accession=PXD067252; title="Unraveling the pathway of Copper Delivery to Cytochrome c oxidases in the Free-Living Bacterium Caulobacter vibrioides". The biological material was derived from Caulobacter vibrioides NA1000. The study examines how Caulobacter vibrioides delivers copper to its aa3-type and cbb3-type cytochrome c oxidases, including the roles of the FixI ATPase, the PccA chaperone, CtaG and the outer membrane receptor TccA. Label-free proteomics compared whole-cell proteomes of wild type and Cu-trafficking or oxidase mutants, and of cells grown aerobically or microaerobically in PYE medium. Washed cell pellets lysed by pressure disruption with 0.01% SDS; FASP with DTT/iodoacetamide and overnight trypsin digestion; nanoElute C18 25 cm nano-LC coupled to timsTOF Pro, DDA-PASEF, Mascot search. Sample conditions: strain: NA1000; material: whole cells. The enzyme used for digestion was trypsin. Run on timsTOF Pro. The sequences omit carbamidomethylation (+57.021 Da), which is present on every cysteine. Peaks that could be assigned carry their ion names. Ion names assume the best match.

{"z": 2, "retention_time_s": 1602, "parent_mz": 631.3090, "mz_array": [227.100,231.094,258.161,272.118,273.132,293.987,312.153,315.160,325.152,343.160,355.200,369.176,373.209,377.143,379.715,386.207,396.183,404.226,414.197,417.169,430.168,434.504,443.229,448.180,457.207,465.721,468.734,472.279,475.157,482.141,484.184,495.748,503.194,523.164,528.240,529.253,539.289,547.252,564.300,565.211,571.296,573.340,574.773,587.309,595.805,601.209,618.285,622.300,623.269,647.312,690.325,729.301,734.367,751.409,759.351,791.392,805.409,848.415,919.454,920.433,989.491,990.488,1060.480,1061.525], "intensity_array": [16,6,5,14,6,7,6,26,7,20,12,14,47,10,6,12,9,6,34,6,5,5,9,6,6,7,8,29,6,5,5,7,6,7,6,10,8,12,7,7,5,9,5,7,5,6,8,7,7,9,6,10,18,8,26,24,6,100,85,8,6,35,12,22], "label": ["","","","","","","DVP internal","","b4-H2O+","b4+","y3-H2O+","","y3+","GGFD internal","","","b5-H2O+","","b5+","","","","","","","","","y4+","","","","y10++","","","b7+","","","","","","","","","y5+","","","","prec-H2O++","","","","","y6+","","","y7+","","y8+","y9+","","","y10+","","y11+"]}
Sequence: AEAAAGGFDVPEK 99%
Mods: none; Calculated monoisotopic mass: 1260.5986 Da; Species: Caulobacter vibrioides; Neutral mass: 1260.603 Da